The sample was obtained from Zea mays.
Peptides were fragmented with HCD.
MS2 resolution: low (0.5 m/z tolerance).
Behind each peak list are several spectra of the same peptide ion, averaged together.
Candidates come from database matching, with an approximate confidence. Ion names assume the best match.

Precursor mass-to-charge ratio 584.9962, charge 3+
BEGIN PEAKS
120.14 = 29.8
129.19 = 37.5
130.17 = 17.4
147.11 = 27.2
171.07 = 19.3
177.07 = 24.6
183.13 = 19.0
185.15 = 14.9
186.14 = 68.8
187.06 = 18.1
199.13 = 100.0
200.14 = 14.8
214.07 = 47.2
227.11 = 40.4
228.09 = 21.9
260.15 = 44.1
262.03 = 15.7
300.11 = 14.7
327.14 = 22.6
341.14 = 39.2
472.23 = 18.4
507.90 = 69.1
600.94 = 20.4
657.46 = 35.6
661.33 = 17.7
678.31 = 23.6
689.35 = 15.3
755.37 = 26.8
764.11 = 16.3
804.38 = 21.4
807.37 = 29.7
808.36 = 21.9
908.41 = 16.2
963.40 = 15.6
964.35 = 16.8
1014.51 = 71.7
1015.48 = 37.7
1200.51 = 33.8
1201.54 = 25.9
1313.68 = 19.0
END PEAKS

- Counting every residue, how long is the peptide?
  The peptide has 16 residues.

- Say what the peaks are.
  147.11	y1
260.15	y2
689.35	y6
804.38	y7
1014.51	y9
507.90	y9^2
1200.51	y11
600.94	y11^2
1313.68	y12
657.46	y12^2
764.11	y14^2
227.11	b2
341.14	b3
171.07	b3^2
661.33	b12^2
199.13	a2
755.37	y14-17^2 or y14-18^2
1015.48	y9 M+1
1201.54	y11 M+1

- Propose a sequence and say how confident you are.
  IINVIGEPIDEKGDIK, almost certain

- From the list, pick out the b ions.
  b2, b3 and b12.

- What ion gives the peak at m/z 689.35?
  m/z 689.35, ion y6, the last 6 residues (EKGDIK), charge 1+.

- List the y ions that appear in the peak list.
  y1, y2, y6, y7, y9, y11, y12 and y14.

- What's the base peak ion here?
  m/z 199.13 is identified as a2, representing the first 2 residues (II), charge 1+, minus CO.